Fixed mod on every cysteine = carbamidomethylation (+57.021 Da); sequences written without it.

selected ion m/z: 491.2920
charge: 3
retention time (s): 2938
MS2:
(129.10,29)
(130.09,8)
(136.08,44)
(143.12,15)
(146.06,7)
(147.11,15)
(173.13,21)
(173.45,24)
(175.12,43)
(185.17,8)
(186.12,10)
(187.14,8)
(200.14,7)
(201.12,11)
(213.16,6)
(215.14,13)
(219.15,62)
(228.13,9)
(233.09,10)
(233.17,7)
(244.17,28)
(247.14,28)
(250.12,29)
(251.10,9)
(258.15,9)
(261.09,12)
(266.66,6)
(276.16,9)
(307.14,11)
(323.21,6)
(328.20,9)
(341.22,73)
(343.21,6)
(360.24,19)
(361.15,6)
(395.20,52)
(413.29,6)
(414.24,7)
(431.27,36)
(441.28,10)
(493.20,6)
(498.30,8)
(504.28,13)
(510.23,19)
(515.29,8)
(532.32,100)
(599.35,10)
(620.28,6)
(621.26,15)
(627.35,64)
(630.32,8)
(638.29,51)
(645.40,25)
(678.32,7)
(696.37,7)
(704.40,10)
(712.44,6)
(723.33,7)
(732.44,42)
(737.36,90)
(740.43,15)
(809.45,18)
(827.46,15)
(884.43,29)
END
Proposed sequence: AK[+14.0157]NLGEISITAGKR
How sure: 75%
Other possibilities: none of these (25%)
Explained peaks:
175.12 → y1
360.24 → y3
431.27 → y4
532.32 → y5
266.66 → y5++
645.40 → y6
323.21 → y6++
732.44 → y7
328.20 → b3
441.28 → b4
498.30 → b5
627.35 → b6
740.43 → b7
827.46 → b8
343.21 → y3-NH3
515.29 → y5-NH3
809.45 → b8-H2O
413.29 → a4
599.35 → a6
712.44 → a7

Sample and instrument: This sample is of Fusobacterium nucleatum subsp. nucleatum ATCC 23726 origin. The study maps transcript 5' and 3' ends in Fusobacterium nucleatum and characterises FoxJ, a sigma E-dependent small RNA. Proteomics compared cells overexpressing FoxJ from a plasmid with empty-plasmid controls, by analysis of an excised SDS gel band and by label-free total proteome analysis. The sample: strain: ATCC 23726; material: cells; genome: NZ_CP028109.1. The proteins were cleaved with trypsin. Which instrument and fragmentation? Orbitrap Fusion and HCD.